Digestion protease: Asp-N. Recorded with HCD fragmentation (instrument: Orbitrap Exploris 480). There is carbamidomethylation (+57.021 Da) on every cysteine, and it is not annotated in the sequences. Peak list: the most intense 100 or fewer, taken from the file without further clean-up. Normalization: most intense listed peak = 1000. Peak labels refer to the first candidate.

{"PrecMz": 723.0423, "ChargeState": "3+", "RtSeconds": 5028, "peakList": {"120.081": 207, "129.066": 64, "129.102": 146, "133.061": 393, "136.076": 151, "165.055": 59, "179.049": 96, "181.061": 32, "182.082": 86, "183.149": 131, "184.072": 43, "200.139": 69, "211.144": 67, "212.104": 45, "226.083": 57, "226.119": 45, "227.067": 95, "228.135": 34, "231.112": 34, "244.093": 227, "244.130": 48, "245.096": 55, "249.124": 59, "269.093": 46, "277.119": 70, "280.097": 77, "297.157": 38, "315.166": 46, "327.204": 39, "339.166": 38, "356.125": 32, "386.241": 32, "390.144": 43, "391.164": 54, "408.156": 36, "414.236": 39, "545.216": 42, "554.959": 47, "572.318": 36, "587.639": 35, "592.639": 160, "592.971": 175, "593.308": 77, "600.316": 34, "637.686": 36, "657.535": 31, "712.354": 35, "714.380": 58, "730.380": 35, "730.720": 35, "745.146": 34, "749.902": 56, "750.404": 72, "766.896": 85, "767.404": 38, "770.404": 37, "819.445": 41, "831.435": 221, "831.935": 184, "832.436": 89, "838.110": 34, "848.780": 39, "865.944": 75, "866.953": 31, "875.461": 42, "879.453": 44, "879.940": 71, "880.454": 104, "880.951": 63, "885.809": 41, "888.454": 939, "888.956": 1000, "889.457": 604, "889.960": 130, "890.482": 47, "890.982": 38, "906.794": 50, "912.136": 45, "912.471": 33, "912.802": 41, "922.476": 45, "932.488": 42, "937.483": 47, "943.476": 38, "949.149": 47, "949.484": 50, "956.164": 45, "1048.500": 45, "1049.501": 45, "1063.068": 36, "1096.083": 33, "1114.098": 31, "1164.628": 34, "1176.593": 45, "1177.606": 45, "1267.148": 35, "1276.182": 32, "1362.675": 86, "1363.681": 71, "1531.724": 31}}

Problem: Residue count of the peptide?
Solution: Its length is 18 residues.

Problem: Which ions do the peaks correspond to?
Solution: 182.082 -> y(1) +Y, 244.130 -> b(2) +DK, 315.166 -> b(3) +A, 414.236 -> b(4) +V, 600.316 -> b(5) +W, 714.380 -> b(12)(2+), 749.902 -> b(13)(2+) +A, 831.435 -> b(14)(2+) +Y, 226.119 -> b(2)-H2O, 297.157 -> b(3)-H2O, 879.453 -> b(15)-H2O(2+), 879.940 -> b(15)-NH3(2+), 386.241 -> a(4), 572.318 -> a(5), 327.204 -> internal LVN, 136.076 -> Imm-Y, 750.404 -> b(13)(2+) isotope, 831.935 -> b(14)(2+) isotope, 832.436 -> b(14)(2+) 2nd isotope

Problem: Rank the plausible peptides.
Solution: {"DKAVWKCLVNRGAYNPLY": "98%"}